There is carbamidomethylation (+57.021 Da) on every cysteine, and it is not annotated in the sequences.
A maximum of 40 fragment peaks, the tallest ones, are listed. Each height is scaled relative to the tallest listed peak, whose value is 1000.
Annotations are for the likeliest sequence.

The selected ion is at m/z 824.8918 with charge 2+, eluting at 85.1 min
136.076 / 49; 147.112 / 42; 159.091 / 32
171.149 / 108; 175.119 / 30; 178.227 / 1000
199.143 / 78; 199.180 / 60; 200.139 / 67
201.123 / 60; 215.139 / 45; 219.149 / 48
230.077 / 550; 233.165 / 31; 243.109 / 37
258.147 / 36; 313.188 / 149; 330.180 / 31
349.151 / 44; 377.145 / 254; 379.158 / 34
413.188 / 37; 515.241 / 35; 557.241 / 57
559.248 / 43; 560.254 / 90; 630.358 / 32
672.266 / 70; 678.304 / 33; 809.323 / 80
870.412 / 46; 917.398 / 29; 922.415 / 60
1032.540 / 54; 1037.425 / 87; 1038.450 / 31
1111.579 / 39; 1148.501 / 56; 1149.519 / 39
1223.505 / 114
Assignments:
| m/z | ion |
|---|---|
| 147.112 | y1 +K |
| 557.241 | y4 +YSC |
| 672.266 | y5 +D |
| 809.323 | y6 +H |
| 922.415 | y7 +L |
| 1037.425 | y8 +D |
| 1223.505 | y9 +W |
| 199.143 | b2 +VV |
| 313.188 | b3 +N |
| 377.145 | y3-NH3 |
| 171.149 | a2 |
| 136.076 | imm(Y) |
| 159.091 | imm(W) |
Leading candidate: VVNLWDLHDYSCK, 99%
Calculated mass: 1647.7715 Da
Bonds covered: 9 of 12
Precursor neutral mass: 1647.769 Da

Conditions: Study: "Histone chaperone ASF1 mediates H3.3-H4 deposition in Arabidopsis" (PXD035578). Biological source: Arabidopsis thaliana. Sample conditions: strain: Col-0; method: IP-MS, 140 min gradient, Orbitrap. Protein digestion was performed with trypsin. The method of fragmentation was HCD.